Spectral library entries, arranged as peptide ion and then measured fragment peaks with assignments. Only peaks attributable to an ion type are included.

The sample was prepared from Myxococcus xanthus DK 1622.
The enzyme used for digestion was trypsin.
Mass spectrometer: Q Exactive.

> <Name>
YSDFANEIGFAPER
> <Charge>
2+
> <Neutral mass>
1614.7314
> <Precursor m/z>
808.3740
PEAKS
120.081; 23 imm. F | 136.076; 80 imm. Y | 175.119; 23 y1 | 186.087; 3 internal-AN | 191.118; 3 internal-FA-28 |
203.067; 3 internal-SD | 219.113; 4 internal-FA | 223.108; 20 a2 | 233.092; 7 b2-18 | 235.107; 13 internal-DF-28 |
244.093; 6 internal-NE | 251.103; 14 b2 | 263.103; 10 internal-DF | 304.162; 2 y2 | 315.131; 4 internal-ANE |
332.123; 2 internal-SDF-18 | 333.155; 2 internal-FAN | 334.140; 4 internal-DFA | 348.119; 20 b3-18 | 350.135; 12 internal-SDF |
357.176; 3 internal-NEI | 366.130; 36 b3 | 384.188; 16 y3-17 | 401.215; 46 y3 | 421.172; 9 internal-SDFA |
455.225; 3 y4-17 | 462.199; 3 internal-FANE | 472.252; 35 y4 | 485.201; 10 a4 | 513.198; 3 b4 |
556.239; 3 a5 | 584.236; 5 b5 | 619.321; 15 y5 | 676.342; 100 y6 | 681.252; 5 b6-17 |
698.275; 2 b6 | 789.426; 57 y7 | 810.290; 5 b7-17 | 827.323; 6 b7 | 900.458; 3 y8-18 |
918.468; 29 y8 | 1015.482; 6 y9-17 | 1032.510; 53 y9 | 1086.523; 4 y10-17 | 1103.549; 42 y10 |
1250.614; 14 y11 | 1365.646; 13 y12
//
Estimated confidence: 99%

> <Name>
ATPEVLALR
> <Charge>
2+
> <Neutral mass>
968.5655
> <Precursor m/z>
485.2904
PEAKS
70.066; 100 imm. P | 72.082; 8 imm. V | 74.061; 6 imm. T | 86.097; 17 imm. L/I | 102.055; 1 imm. E |
145.097; 32 a2 | 155.081; 2 b2-18 | 158.092; 2 y1-17 | 173.092; 21 b2 | 175.119; 16 y1 |
181.097; 2 internal-TP-18 | 199.108; 31 internal-TP | 209.092; 2 internal-PE-18 | 227.102; 51 internal-PE | 271.176; 2 y2-17 |
288.203; 3 y2 | 326.171; 15 internal-PEV | 359.240; 14 y3 | 390.240; 3 y7-18^2 | 399.247; 57 y7^2 |
439.254; 2 internal-PEVL | 472.325; 27 y4 | 476.283; 2 p-18^2 | 510.290; 2 internal-PEVLA | 571.393; 51 y5 |
682.427; 2 y6-18 | 700.435; 34 y6 | 797.487; 38 y7
//
Estimated confidence: 99%

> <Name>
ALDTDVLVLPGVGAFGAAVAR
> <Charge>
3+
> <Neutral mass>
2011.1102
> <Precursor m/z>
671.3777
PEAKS
143.118; 21 internal-AV-28 | 155.081; 40 internal-PG | 157.134; 39 a2 | 171.112; 18 internal-AV | 175.119; 28 y1 |
183.149; 14 internal-LP-28 | 185.128; 18 b2 | 185.164; 14 internal-VL-28 | 201.123; 15 internal-LD-28 | 211.144; 12 internal-LP |
213.159; 19 internal-VL | 217.082; 7 internal-DT | 228.134; 7 internal-VGA | 229.118; 16 internal-LD | 246.157; 6 y2 |
254.149; 22 internal-PGV | 268.166; 7 internal-LPG | 300.155; 7 b3 | 311.171; 17 internal-PGVG | 316.150; 13 internal-TDV |
328.186; 7 internal-DVL | 345.225; 7 y3 | 382.211; 13 internal-PGVGA | 416.261; 16 y4 | 429.236; 13 internal-TDVL |
431.177; 6 internal-DTDV | 487.298; 20 y5 | 536.798; 56 y12^2 | 544.324; 84 y6 | 593.339; 13 y13^2 |
615.290; 23 b6 | 691.390; 68 y7 | 728.379; 26 b7 | 762.423; 22 y8 | 809.435; 6 b8-18 |
819.446; 100 y9 | 827.453; 31 b8 | 975.542; 23 y11 | 1072.585; 88 y12
//
Estimated confidence: 99%

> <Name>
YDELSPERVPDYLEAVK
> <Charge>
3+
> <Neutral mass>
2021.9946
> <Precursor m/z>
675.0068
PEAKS
147.113; 67 y1 | 246.181; 19 y2 | 251.103; 60 a2 | 279.098; 100 b2 | 312.155; 14 internal-VPD |
317.219; 24 y3 | 408.140; 52 b3 | 708.380; 68 y12^2 | 751.896; 91 y13^2 | 808.437; 34 y14^2 |
872.960; 48 y15^2 | 930.476; 43 y16^2 | 934.488; 16 y8
//
Estimated confidence: 99%

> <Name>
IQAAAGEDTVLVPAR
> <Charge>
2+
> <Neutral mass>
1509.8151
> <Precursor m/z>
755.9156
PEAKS
115.087; 3 internal-AA-28 | 129.066; 2 internal-AG | 143.081; 6 internal-AA | 172.108; 3 internal-QA-28 | 175.119; 22 y1 |
200.103; 13 internal-QA | 201.122; 2 internal-TV | 214.118; 7 internal-AAA | 214.154; 7 a2 | 225.123; 24 b2-17 |
242.150; 100 b2 | 258.108; 2 internal-AGE | 268.164; 3 internal-VPA | 271.141; 12 internal-QAA | 313.187; 55 b3 |
326.181; 7 y3-17 | 342.178; 16 internal-QAAA | 343.209; 99 y3 | 356.230; 3 a4 | 373.133; 3 internal-AGED |
384.225; 15 b4 | 442.279; 22 y4 | 455.258; 2 b5 | 555.361; 19 y5 | 654.429; 9 y6 |
690.364; 9 y14-18^2 | 870.503; 20 y8 | 999.549; 11 y9 | 1056.568; 61 y10 | 1127.604; 51 y11 |
1198.643; 39 y12 | 1269.680; 87 y13
//
Estimated confidence: 99%

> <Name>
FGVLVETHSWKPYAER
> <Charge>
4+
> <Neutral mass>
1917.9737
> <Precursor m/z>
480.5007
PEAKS
136.076; 16 imm. Y | 157.097; 20 internal-GV | 175.119; 36 y1 | 177.102; 25 a2 | 185.165; 87 internal-VL-28 |
201.123; 13 internal-VE-28 | 205.097; 42 b2 | 213.160; 35 internal-VL | 225.097; 9 internal-HS | 229.118; 9 internal-VE |
239.114; 25 internal-TH | 270.181; 16 internal-GVL | 304.165; 14 b3 | 318.161; 24 y5^2 | 350.144; 7 internal-ETH-18 |
368.156; 8 internal-ETH | 375.199; 14 y3 | 455.189; 6 internal-ETHS | 501.584; 5 y12^3 | 518.764; 8 y8^2 |
538.261; 17 y4 | 539.274; 12 internal-HSWK | 578.288; 9 y9-18^2 | 587.294; 25 y9^2 | 635.315; 100 y5 |
637.817; 26 y10^2 | 693.334; 19 y11-18^2 | 702.338; 45 y11^2 | 742.866; 8 y12-18^2 | 751.873; 45 y12^2 |
763.408; 24 y6 | 808.414; 24 b14^2 | 949.488; 24 y7 | 1036.522; 38 y8 | 1173.572; 6 y9
//
Estimated confidence: 99%